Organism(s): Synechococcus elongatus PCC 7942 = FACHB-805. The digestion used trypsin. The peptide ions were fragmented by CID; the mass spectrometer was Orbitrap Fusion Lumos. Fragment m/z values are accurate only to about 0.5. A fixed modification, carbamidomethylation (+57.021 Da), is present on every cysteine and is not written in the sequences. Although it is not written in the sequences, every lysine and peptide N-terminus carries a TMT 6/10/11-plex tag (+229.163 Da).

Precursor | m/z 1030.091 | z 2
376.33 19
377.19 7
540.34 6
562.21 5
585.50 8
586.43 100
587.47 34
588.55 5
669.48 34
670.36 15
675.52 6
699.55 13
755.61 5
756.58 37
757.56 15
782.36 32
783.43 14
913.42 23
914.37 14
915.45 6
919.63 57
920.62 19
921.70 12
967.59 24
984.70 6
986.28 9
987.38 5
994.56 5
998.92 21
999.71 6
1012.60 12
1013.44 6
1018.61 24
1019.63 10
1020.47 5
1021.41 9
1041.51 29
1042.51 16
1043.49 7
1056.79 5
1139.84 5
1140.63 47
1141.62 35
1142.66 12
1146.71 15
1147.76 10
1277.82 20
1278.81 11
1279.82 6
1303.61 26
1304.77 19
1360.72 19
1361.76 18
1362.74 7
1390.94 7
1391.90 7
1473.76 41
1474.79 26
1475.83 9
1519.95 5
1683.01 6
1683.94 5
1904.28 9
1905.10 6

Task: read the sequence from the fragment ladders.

Neutral mass 2058.167 Da (precursor m/z 1030.091, 2+).

y series, reading in from the C-terminus, initial value water plus a proton (19.018):
y1 376.33: +357.31 = K(+229.16)
y3 586.43: +210.10 = possibly L/I + P
y4 699.55: +113.12 = L/I
y5 756.58: +57.03 = G
y6 919.63: +163.05 = Y
y7 1018.61: +98.98 = V
y8 1146.71: +128.10 = Q
y9 1277.82: +131.11 = M
y10 1390.94: +113.12 = L/I
y11 1519.95: +129.01 = E
y12 1683.01: +163.06 = Y
Last y -> MH+ (whole peptide): 376.16 = F with the terminal +229.16

The b-ion series, read from the N-terminus, with a start of 1.007 (one proton):
b2 540.34: +539.33 = possibly F + Y, or M(+15.99) + Y, after taking off the terminal +229.16
b3 669.48: +129.14 = E
b4 782.36: +112.88 = L/I
b5 913.42: +131.06 = M
b6 1041.51: +128.09 = Q
b7 1140.63: +99.12 = V
b8 1303.61: +162.98 = Y
b9 1360.72: +57.11 = G
b10 1473.76: +113.04 = L/I
b12 1683.94: +210.18 = possibly L/I + P
The whole peptide (MH+ - H2O) lies 357.22 above the last b ion, matching K(+229.16)

These singly charged ions give only part of the sequence: FYELMQVYGL[gap 210.18]K. L stands for leucine or isoleucine, which have the same mass.

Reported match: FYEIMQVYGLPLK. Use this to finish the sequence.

PL weighs 210.137, for the gap of 210.18.
The whole peptide comes to 2058.163 Da, against 2058.167 measured.

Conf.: very strong, 99%
Annotation: 376.33 = y1, 586.43 = y3, 699.55 = y4, 756.58 = y5, 919.63 = y6, 1018.61 = y7, 1146.71 = y8, 1277.82 = y9, 1390.94 = y10, 1519.95 = y11, 1683.01 = y12, 540.34 = b2, 669.48 = b3, 782.36 = b4, 913.42 = b5, 1041.51 = b6, 1140.63 = b7, 1303.61 = b8, 1360.72 = b9, 1473.76 = b10, 1683.94 = b12, 1021.41 = p-H2O++, 587.47 = y3 13C, 670.36 = b3 13C, 757.56 = y5 13C, 783.43 = b4 13C, 914.37 = b5 13C, 920.62 = y6 13C, 1019.63 = y7 13C, 1042.51 = b6 13C, 1141.62 = b7 13C, 1147.76 = y8 13C, 1278.81 = y9 13C, 1304.77 = b8 13C, 1361.76 = b9 13C, 1391.90 = y10 13C, 1474.79 = b10 13C